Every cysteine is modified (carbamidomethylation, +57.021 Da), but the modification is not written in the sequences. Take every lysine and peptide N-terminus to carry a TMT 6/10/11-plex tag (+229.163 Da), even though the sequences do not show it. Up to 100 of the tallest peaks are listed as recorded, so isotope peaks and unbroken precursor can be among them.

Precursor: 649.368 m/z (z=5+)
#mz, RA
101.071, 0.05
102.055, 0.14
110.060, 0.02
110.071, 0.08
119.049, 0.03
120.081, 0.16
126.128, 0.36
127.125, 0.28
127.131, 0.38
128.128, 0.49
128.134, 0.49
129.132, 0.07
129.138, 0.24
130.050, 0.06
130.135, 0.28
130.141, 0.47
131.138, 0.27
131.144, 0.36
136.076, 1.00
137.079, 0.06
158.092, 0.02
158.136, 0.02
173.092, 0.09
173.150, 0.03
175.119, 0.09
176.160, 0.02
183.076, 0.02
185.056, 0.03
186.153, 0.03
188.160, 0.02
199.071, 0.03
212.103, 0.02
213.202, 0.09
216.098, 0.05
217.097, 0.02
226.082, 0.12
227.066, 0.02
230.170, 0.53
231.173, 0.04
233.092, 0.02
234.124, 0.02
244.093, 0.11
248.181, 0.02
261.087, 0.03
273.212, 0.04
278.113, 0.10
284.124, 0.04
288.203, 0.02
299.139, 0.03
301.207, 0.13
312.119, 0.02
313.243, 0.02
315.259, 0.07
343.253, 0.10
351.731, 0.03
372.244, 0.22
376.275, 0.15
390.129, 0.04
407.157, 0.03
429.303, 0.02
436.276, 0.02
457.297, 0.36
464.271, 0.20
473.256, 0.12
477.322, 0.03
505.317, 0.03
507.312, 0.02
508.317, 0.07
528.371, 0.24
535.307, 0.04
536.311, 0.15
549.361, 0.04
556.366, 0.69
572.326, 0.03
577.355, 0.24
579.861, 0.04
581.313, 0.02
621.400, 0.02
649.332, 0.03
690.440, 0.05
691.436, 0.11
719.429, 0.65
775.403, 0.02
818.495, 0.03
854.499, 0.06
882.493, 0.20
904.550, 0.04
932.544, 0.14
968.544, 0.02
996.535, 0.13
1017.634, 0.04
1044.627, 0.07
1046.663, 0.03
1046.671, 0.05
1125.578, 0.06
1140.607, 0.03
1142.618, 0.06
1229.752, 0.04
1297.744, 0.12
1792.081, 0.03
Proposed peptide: AYLLQNFNEEGTTEKPSKEK
Estimated probability: 99%
Next best: -
Modified residues: only the fixed ones | Chemical formula: C134[13C]16H240N30[15N]4O44 | Calculated mass: 3241.8006 Da | Explained intensity: 56% | Protein match: E3 ubiquitin-protein ligase UBR4 (UBR4, Q5T4S7) | Residues: 1175-1194 | Organism: Homo sapiens | Measured neutral mass: 3241.804 Da | Residues whose order the peaks leave open: F7-E10, G11-K15, P16-K18
Marked peaks: 376.275 = y1, 505.317 = y2, 1046.663 = y5, 1792.081 = y10, 301.207 = b1, 464.271 = b2, 577.355 = b3, 690.440 = b4, 818.495 = b5, 932.544 = b6, 273.212 = a1, 436.276 = a2, 549.361 = a3, 904.550 = a6, 101.071 = immonium Q, 102.055 = immonium E, 120.081 = immonium F, 136.076 = immonium Y, 230.170 = cleaved tag, 126.128 = tag reporter, 127.125 = tag reporter, 127.131 = tag reporter, 128.128 = tag reporter, 128.134 = tag reporter, 129.132 = tag reporter, 129.138 = tag reporter, 130.135 = tag reporter, 130.141 = tag reporter, 131.138 = tag reporter, 131.144 = tag reporter, 137.079 = immonium Y M+1, 231.173 = cleaved tag M+1

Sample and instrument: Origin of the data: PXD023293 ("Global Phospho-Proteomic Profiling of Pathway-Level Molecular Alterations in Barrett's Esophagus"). The sample was obtained from Homo sapiens. Sample conditions: material: esophageal biopsy; multiplexed: Barrett's esophagus, paired adjacent normal and non-Barrett's control biopsies. The peptides result from digestion with trypsin. The mass spectrometer was Q Exactive HF-X. These are deconvoluted peaks, so an ion of higher charge, the precursor included, can appear at its 1+ m/z.